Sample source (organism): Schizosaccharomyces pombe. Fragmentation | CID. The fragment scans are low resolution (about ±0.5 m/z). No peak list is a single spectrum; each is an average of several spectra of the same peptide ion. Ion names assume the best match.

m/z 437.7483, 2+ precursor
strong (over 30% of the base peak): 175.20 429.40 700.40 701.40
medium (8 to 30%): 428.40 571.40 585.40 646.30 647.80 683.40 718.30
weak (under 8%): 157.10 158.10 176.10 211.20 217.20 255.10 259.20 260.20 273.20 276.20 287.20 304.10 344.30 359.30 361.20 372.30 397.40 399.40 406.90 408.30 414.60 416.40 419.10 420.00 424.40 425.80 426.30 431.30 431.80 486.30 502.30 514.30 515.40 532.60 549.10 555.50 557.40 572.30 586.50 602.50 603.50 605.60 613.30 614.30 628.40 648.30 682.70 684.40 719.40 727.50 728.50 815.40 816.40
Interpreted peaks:
175.20  y1
571.40  y5
718.30  y6
304.10  b2
514.30  b4
585.40  b5
700.40  b6
157.10  y1-H2O
273.20  y2-NH3
287.20  b2-NH3
683.40  b6-NH3
276.20  a2
515.40  b4 isotope
572.30  y5 isotope
586.50  b5 isotope
684.40  b6-NH3 isotope
701.40  b6 isotope
719.40  y6 isotope
Potential peptides:
1. RFPLADR (98%)
Modified residues: none
Matched intensity: 58%
Cleavages seen: 5 of 6
Protein match: Vacuolar protein sorting-associated protein 74 (vps74, O14205)
Protein's organism: Schizosaccharomyces pombe
Order not shown by the fragments: P3-L4